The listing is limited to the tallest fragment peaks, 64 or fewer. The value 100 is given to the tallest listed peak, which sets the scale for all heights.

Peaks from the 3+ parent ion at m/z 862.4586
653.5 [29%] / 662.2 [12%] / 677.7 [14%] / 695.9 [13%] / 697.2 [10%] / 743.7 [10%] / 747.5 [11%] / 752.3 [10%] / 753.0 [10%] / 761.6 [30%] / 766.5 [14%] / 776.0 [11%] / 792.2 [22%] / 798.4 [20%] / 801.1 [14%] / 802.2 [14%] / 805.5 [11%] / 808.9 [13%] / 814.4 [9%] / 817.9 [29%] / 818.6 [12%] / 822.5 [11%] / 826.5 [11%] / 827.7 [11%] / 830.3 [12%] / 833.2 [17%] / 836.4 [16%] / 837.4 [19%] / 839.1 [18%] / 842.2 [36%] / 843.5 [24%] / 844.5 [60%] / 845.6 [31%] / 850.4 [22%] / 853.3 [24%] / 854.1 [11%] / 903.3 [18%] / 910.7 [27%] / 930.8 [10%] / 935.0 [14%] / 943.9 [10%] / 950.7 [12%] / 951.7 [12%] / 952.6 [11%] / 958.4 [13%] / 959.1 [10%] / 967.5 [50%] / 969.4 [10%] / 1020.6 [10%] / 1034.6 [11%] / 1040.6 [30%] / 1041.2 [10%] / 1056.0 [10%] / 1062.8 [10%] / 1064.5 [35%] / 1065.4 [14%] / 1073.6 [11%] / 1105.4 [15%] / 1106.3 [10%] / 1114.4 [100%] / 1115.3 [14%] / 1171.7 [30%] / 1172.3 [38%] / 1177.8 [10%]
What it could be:
- LRPGEPPTVESASSLLNALFFDPK, probability 90%
Calculated mass: 2584.3537 Da; Share of listed intensity explained: 33%; Protein's organism: Clostridioides difficile; Precursor neutral mass: 2584.354 Da
Peak assignments: [(747.5, "b7"), (761.6, "b15^2+"), (766.5, "y6"), (817.9, "b16^2+"), (837.4, "y7"), (910.7, "b18^2+"), (967.5, "b19^2+"), (1040.6, "b20^2+"), (1064.5, "y9"), (1065.4, "y9 isotope"), (1114.4, "b21^2+"), (1171.7, "b22^2+"), (1177.8, "y10")]

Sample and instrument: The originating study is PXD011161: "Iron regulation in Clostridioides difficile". The sample material stems from Clostridioides difficile 050-P50-2011. Sample details: material: cells (cytoplasmic proteome); genotype: wild type; treatment: low iron; dose: 0.2 µM iron; time: exponential growth phase; medium: Clostridium difficile minimal medium (CDMM). Proteins were digested with trypsin. The instrument was LTQ Orbitrap Elite, and the fragmentation method was CID. Fragment tolerance: 0.5 m/z.